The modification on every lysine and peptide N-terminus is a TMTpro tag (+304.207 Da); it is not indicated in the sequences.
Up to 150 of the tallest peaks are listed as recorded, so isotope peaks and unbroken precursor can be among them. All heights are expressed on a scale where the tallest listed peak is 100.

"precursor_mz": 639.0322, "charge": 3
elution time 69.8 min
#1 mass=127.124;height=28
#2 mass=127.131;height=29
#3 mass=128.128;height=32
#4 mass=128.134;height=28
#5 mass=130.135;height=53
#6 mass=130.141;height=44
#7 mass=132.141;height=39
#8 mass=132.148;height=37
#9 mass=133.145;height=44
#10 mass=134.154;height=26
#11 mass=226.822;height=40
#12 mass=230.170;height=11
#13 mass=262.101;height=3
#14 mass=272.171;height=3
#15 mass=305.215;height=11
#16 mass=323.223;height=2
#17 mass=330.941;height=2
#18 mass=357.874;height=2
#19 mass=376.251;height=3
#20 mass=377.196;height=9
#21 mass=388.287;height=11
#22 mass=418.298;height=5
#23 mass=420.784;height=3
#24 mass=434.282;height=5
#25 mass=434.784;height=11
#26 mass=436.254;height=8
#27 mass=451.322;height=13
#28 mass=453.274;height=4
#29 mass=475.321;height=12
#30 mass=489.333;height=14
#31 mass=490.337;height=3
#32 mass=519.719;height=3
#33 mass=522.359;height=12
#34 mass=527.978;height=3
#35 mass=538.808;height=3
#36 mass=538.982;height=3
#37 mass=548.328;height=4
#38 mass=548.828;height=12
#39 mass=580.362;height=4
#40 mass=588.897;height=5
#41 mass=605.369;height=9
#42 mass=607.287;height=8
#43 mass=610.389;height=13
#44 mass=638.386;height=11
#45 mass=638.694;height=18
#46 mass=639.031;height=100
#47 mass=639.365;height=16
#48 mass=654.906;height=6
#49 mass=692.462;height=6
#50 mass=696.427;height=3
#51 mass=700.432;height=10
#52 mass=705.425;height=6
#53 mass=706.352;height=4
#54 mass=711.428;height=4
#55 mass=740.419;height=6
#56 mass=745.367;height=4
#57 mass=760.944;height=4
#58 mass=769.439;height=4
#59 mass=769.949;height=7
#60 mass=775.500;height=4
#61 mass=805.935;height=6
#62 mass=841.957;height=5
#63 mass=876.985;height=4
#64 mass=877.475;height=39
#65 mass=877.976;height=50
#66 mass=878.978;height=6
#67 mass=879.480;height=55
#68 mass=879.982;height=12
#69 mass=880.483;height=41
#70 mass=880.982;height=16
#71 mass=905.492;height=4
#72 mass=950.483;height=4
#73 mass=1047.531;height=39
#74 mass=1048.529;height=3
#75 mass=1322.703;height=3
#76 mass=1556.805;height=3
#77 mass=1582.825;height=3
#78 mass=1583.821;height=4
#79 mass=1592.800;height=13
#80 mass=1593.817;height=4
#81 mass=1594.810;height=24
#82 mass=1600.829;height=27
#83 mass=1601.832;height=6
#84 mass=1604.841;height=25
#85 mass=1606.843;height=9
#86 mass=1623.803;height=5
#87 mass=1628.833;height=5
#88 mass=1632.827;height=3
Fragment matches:
mz,ion
639.031,precursor+++
130.135,tag reporter
133.145,tag reporter
130.141,tag reporter
132.141,tag reporter
1047.531,y9
132.148,tag reporter
128.128,tag reporter
127.131,tag reporter
128.134,tag reporter
127.124,tag reporter
134.154,tag reporter
639.365,precursor+++ M+1
548.828,b4++
434.784,b2++
305.215,whole tag
377.196,y3
605.369,b5++
436.254,b1
607.287,y5
769.949,b8++
654.906,b6++
740.419,y10++
705.425,b7++
760.944,b8-H2O++
950.483,y8
706.352,y6
696.427,b7-H2O++
1048.529,y9 M+1
First choice: MKPMIVTEMAR
Confidence in the match: very strong, 99%
Chemical formula: C71[13C]14H149N17[15N]4O21S3 | Calculated mass: 1914.0750 Da | Mass error: -0.1 ppm | Share of listed intensity explained: 50%

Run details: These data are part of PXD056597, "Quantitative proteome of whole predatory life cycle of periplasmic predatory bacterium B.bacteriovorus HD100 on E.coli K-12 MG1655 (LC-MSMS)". Sample: Bdellovibrio bacteriovorus HD100. Sample conditions: strain: HD100 and K-12 MG1655; material: cell pellet; genotype: wild type; medium: Ca/HEPES buffer. Proteolytic enzyme: trypsin. What were the spectra measured on? Orbitrap Fusion Lumos.